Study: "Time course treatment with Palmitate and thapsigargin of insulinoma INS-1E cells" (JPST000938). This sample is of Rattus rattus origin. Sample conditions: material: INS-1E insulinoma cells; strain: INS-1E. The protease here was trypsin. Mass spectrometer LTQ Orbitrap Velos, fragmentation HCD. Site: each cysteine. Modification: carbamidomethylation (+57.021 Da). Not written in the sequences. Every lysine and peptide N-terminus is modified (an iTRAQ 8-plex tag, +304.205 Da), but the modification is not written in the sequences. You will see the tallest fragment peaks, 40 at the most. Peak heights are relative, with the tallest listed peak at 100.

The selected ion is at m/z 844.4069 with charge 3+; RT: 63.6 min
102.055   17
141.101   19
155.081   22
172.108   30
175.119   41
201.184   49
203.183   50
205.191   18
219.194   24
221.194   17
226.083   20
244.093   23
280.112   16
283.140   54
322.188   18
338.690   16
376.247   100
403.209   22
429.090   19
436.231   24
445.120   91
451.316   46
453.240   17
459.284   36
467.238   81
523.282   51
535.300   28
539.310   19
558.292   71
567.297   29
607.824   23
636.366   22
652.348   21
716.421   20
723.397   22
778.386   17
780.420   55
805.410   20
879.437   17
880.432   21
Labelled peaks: 102.06 is immonium E, 175.12 is y1+, 283.14 is internal PGQ, 322.19 is y2+, 376.25 is b1+, 436.23 is y3+, 459.28 is b2-CH4SO+, 523.28 is b2+, 535.30 is y4+, 636.37 is b3+, 716.42 is b5-CH4SO+, 723.40 is b4+, 778.39 is y6+, 780.42 is b5+, 879.44 is y7+
Candidate: AM(ox)LSGPGQFAENETNEVNFR
Assignment confidence: firm, 99%
PTMs: oxidation on M2; Chemical formula: C101[13C]7H167N30[15N]O37S; Bonds covered: 11 of 19; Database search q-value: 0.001; Observed mass: 2530.199 Da; Order not shown by the fragments: P6-E13, N15-E16